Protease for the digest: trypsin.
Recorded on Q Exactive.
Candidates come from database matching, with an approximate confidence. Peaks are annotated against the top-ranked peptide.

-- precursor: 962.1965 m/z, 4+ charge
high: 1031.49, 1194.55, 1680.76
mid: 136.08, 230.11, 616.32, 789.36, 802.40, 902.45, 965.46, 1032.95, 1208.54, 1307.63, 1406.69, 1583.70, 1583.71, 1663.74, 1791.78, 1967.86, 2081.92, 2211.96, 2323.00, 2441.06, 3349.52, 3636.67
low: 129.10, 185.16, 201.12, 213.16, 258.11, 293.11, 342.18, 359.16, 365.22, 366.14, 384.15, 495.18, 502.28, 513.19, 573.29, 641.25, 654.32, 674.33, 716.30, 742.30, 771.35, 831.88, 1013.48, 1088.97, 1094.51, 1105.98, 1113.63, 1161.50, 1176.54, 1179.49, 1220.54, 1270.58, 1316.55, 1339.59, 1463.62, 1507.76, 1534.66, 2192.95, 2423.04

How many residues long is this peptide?
Residues: 32.

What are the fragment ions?
y3 +FAK 365.22; y4 +H 502.28; y5 +N 616.32; y6 +W 802.40; y7 +Y 965.46; y8 +E 1094.51; y9 +N 1208.54; y10 +M 1339.59; y12 +PF 1583.71; y13 +P 1680.76; y16 +GTE 1967.86; y17 +N 2081.92; y18^2+ +E 1105.98; y20^2+ +TQ 1220.54; b5 573.29; b6 +T 674.33; b7 +D 789.36; b8 +I 902.45; b9 +E 1031.49; b10 +Y 1194.55; b11 +I 1307.63; b11^2+ 654.32; b12 +V 1406.69; b13 +T 1507.76; y1-18 129.10; y2-17 201.12; y13-17 1663.74; y13-18^2+ 831.88; y14-18 1791.78; y17-17^2+ 1032.95; y18-18 2192.95; y19-17^2+ 1161.50; y20-17 2423.04; b7-18 771.35; b9-18 1013.48; b10-18 1176.54; internal-IV-28 185.16; internal-IV 213.16; internal-TQ 230.11; internal-QE 258.11; internal-EY 293.11; internal-PPF 342.18; internal-TQE 359.16; internal-PPFMNE 716.30; Y immonium 136.08

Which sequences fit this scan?
1) DKSELTDIEYIVTQENGTEPPFMNEYWNHFAK 0.99

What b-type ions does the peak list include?
b5, b6, b7, b8, b9, b10, b11, b12 and b13.